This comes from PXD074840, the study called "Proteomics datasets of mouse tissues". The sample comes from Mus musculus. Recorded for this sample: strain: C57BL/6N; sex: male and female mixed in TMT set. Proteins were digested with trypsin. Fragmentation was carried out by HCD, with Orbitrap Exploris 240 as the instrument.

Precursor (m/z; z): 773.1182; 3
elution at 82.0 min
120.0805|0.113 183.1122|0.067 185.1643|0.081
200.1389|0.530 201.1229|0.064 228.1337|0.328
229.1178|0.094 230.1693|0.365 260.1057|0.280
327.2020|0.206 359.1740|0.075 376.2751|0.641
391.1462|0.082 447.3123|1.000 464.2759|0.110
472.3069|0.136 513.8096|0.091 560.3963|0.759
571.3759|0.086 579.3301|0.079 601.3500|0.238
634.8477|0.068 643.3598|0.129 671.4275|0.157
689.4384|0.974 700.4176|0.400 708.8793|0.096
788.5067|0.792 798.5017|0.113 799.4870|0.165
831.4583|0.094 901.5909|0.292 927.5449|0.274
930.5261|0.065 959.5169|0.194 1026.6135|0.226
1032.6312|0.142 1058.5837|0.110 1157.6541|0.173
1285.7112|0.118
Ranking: {"NLVNK(+229.16)EVMQMLVELAK(+229.16)": 0.99}
Formula: C97[13C]8H183N23[15N]2O28S2; Theoretical neutral mass: 2316.3315 Da; Cleavages seen: 13 of 15; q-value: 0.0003; Observed mass: 2316.333 Da; Stretches of unproven order: N1-L2, N4-K5
Interpreted peaks: 200.1389 = a2 | 201.1229 = EV-CO internal | 228.1337 = b2 | 229.1178 = EV internal | 230.1693 = cleaved tag | 260.1057 = MQ internal | 327.2020 = b3 | 359.1740 = VMQ internal | 376.2751 = y1 | 391.1462 = MQM internal | 447.3123 = y2 | 464.2759 = b6²⁺ | 472.3069 = NK(+229.16) internal | 513.8096 = b7²⁺ | 560.3963 = y3 | 571.3759 = VNK(+229.16) internal | 579.3301 = b8²⁺ | 601.3500 = NK(+229.16)E internal | 634.8477 = b9-NH3²⁺ | 643.3598 = b9²⁺ | 671.4275 = y4-H2O | 689.4384 = y4 | 700.4176 = VNK(+229.16)E internal | 708.8793 = b10²⁺ | 788.5067 = y5 | 798.5017 = b5 | 901.5909 = y6 | 927.5449 = b6 | 1026.6135 = b7 | 1032.6312 = y7 | 1157.6541 = b8 | 1285.7112 = b9